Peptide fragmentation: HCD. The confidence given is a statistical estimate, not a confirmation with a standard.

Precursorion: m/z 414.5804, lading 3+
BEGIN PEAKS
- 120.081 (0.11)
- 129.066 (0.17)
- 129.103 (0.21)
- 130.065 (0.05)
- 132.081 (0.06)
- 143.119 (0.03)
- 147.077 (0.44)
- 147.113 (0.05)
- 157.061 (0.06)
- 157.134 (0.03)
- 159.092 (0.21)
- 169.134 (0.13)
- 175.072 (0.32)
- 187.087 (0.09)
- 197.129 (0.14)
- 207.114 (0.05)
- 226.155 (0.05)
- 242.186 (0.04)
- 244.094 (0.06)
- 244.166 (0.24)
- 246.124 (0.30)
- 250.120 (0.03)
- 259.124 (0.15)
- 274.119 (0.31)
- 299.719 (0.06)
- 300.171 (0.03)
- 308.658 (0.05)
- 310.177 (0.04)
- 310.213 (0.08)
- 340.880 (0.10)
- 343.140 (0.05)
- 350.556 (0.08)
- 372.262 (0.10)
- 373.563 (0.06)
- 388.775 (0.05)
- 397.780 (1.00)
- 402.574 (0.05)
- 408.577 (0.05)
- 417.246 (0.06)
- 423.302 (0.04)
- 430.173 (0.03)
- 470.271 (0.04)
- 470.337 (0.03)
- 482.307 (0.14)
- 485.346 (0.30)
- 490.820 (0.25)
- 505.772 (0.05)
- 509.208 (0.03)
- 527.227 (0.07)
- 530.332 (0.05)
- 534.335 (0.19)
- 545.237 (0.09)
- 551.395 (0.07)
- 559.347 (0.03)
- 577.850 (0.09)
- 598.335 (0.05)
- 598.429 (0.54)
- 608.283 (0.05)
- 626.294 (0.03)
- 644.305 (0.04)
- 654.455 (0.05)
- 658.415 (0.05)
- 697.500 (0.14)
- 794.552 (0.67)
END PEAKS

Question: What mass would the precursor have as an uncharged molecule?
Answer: The m/z less the proton mass (1.00728), all multiplied by 3, is 1240.719 Da.

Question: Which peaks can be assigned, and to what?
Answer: 147.11 y(1)+, 244.17 y(2)+, 372.26 y(3)+, 485.35 y(4)+, 598.43 y(5)+, 299.72 y(5)++, 697.50 y(6)+, 794.55 y(7)+, 397.78 y(7)++, 490.82 y(8)++, 534.34 y(9)++, 577.85 y(10)++, 175.07 b(2)+, 545.24 b(5)+, 644.31 b(6)+, 129.10 y(1)-H2O+, 226.16 y(2)-H2O+, 482.31 y(8)-NH3++, 157.06 b(2)-H2O+, 244.09 b(3)-H2O+, 430.17 b(4)-H2O+, 527.23 b(5)-H2O+, 626.29 b(6)-H2O+, 147.08 a(2)+, 408.58 prec-H2O+++, 169.13 internal-PV-CO, 197.13 internal-PV, 242.19 internal-LK, 246.12 internal-SW-CO, 274.12 internal-SW, 310.21 internal-PVI, 551.40 internal-PVILK, 159.09 imm(W)

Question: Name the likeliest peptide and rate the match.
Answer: SSSWPVILKPK
P(correct): 0.99

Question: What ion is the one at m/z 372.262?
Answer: m/z 372.262 represents y(3)+, namely the last 3 residues (KPK), charge 1+.